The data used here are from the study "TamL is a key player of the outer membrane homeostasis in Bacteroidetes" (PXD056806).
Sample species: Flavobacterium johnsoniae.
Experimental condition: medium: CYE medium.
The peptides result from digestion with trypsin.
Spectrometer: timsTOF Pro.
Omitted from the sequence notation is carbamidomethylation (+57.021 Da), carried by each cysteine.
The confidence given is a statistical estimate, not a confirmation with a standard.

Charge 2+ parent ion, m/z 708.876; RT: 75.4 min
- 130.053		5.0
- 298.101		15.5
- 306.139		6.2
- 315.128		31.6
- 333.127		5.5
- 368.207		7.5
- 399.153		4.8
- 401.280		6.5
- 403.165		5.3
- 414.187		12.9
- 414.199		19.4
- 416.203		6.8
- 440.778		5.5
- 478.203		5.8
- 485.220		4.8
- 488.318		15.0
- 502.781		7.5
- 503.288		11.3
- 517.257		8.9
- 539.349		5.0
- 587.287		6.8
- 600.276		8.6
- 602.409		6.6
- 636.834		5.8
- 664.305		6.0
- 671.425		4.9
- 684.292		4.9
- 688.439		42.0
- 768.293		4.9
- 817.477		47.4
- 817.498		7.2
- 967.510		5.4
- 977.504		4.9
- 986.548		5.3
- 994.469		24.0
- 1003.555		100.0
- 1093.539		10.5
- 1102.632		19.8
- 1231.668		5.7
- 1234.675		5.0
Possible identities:
1) NAEVWESLSIIR, probability 99%
Modified residues: none
Share of listed intensity explained: 59%
Bond coverage: 6 of 11
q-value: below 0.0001
Source protein: NADH-quinone oxidoreductase subunit D (nuoD, A5FKI7)
Position in protein: 282-293
Species: Flavobacterium johnsoniae
Order not fixed by the main ion series: N1-A2, S7-L8, S9-R12
Matched peaks: b(3)-NH3 at 298.101, b(3) at 315.128, b(4) at 414.199, y(4) at 488.318, b(5) at 600.276, y(6) at 688.439, y(7) at 817.477, y(8) at 1003.555, y(9) at 1102.632, y(10) at 1231.668